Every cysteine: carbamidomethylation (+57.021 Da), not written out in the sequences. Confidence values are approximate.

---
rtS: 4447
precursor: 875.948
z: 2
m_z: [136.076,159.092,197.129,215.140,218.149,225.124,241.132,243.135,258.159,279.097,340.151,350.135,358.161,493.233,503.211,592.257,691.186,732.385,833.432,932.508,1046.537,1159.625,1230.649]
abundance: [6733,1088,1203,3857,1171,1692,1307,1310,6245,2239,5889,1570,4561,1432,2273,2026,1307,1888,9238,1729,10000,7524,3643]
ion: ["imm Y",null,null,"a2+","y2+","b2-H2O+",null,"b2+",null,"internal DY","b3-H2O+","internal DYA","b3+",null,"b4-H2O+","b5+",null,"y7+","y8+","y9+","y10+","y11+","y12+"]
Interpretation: ELDYAINVTGTENIAK, probability 0.99
PTMs: none
Molecular formula: C76H123N19O28
Calculated mass: 1749.8785 Da
Bond coverage: 9 of 15

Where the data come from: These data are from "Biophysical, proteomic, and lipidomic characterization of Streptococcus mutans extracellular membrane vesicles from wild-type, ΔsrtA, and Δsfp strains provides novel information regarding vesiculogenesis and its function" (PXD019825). The sample comes from Streptococcus mutans serotype C. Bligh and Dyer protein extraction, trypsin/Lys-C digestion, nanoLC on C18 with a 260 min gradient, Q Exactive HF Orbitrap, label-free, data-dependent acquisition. Protease used: trypsin. Measured on Q Exactive HF.